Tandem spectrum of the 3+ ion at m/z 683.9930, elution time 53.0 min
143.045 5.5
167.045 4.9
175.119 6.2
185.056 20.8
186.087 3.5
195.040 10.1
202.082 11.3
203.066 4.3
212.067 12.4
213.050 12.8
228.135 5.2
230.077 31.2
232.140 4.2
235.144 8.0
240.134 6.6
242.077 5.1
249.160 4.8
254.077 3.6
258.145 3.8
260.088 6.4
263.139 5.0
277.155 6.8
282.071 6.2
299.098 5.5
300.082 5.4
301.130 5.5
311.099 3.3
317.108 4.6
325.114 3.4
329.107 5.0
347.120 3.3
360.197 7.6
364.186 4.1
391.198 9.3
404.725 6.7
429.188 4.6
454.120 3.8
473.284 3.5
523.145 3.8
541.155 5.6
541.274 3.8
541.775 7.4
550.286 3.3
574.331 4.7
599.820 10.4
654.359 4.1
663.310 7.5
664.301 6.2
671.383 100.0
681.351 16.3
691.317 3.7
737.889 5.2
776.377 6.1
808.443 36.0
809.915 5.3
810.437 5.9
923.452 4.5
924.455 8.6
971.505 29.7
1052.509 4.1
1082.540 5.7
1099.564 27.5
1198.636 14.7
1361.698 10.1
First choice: DNSDGSIYVQYHPTIQGR [99%]
Elemental formula: C88H132N26O31
Theoretical neutral mass: 2048.9552 Da
Share of listed intensity explained: 83%
Backbone bonds with an ion: 15 of 17
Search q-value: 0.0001
Species: Dreissena polymorpha
Marked peaks: 175.119 -> y1; 232.140 -> y2; 360.197 -> y3; 473.284 -> y4; 574.331 -> y5; 671.383 -> y6; 808.443 -> y7; 404.725 -> y7^2; 971.505 -> y8; 1099.564 -> y9; 550.286 -> y9^2; 1198.636 -> y10; 599.820 -> y10^2; 1361.698 -> y11; 681.351 -> y11^2; 737.889 -> y12^2; 809.915 -> y14^2; 230.077 -> b2; 317.108 -> b3; 654.359 -> y6-17; 1082.540 -> y9-17; 541.775 -> y9-17^2; 212.067 -> b2-18; 213.050 -> b2-17; 299.098 -> b3-18; 300.082 -> b3-17; 202.082 -> a2; 185.056 -> int(SD-18); 186.087 -> int(QG); 203.066 -> int(SD); 228.135 -> int(VQ); 235.144 -> int(YV-28); 240.134 -> int(GSI-18); 242.077 -> int(SDG-18); 249.160 -> int(IY-28); 258.145 -> int(GSI); 260.088 -> int(SDG); 263.139 -> int(YV); 277.155 -> int(IY); 301.130 -> int(YH); 347.120 -> int(SDGS); 364.186 -> int(SIY); 391.198 -> int(YVQ); 429.188 -> int(QYH)

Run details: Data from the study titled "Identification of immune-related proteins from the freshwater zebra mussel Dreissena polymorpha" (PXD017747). The sample was taken from Dreissena polymorpha. Proteins were subjected to digestion with trypsin. Instrument used: Q Exactive HF.